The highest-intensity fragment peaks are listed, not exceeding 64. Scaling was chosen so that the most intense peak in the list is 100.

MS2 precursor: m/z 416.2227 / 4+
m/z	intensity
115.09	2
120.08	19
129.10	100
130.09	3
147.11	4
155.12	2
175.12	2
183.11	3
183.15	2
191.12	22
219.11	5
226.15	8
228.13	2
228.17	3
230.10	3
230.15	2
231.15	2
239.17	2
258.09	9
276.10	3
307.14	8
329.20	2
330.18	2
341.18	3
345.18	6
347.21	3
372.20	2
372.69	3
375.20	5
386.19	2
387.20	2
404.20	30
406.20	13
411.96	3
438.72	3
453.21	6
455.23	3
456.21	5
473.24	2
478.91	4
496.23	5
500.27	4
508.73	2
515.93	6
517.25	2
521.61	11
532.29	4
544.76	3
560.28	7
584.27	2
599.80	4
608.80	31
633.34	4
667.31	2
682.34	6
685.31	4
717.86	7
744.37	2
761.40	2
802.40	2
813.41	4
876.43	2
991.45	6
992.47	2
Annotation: imm F at 120.08 | y1-H2O at 129.10 | y1-NH3 at 130.09 | y1 at 147.11 | int. AF-CO at 191.12 | int. AF at 219.11 | int. PK at 226.15 | b2 at 228.17 | int. PC[+57.0215]-CO at 230.10 | int. TK at 230.15 | int. PC[+57.0215] at 258.09 | y2 at 307.14 | int. PKD at 341.18 | int. KAF at 347.21 | y6-H2O(2+) at 372.20 | y6-NH3(2+) at 372.69 | y3-H2O at 386.19 | y3 at 404.20 | y10(3+) at 406.20 | precursor-NH3(4+) at 411.96 | y7(2+) at 438.72 | y11(3+) at 455.23 | int. PKDD at 456.21 | int. DQTK at 473.24 | y12(3+) at 478.91 | y8(2+) at 496.23 | y13(3+) at 521.61 | y4 at 532.29 | y9(2+) at 560.28 | int. PKDDQ at 584.27 | y10-H2O(2+) at 599.80 | y10(2+) at 608.80 | y5 at 633.34 | y11(2+) at 682.34 | int. PKDDQT at 685.31 | y12(2+) at 717.86 | y6-NH3 at 744.37 | y6 at 761.40 | y7 at 876.43 | y8 at 991.45 | y8 isotope at 992.47
Proposed sequence: VKAFPKDDQTKPC[+57.0215]K - 99%
PTMs: carbamidomethylation on C13; Molecular formula: C73H120N20O22S; Calculated mass: 1660.8607 Da; Error: +0.6 ppm; Backbone bonds with an ion: 13 of 13; Source protein: Large ribosomal subunit protein uL3z (ARP1, P17094); Protein positions: 29-42; Organism: Arabidopsis thaliana; Neutral mass: 1660.862 Da; Residues the ladder does not order: none

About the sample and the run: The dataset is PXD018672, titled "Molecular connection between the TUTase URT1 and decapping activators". Sample source (organism): Arabidopsis thaliana.